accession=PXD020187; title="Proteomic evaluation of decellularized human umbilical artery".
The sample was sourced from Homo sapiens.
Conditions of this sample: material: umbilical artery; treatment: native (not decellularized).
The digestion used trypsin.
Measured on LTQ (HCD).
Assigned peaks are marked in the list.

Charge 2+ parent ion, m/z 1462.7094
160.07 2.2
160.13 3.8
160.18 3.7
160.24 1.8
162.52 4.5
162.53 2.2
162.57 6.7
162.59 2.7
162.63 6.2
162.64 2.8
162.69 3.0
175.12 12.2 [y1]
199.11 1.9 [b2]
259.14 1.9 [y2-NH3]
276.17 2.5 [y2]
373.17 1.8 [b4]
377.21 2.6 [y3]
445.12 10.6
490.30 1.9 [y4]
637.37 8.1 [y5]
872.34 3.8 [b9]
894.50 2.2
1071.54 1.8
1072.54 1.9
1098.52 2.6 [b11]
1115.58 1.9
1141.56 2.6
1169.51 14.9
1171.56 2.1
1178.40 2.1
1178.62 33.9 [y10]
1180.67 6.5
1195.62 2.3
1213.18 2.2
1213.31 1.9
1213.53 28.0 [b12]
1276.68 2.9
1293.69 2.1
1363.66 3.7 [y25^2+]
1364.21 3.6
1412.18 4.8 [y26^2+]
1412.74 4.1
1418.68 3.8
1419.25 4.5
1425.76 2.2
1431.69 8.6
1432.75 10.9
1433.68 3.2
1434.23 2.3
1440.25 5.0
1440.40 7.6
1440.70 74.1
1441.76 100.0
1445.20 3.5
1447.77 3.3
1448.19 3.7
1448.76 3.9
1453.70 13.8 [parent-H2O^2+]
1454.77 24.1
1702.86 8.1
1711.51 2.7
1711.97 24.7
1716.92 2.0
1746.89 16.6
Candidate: TPSSYGAGELLDFSLADAVNQEFLTTR + a sodium ion in place of a proton (+21.982 Da) (site open)
Assignment confidence: tentative
Precursor neutral mass: 2923.404 Da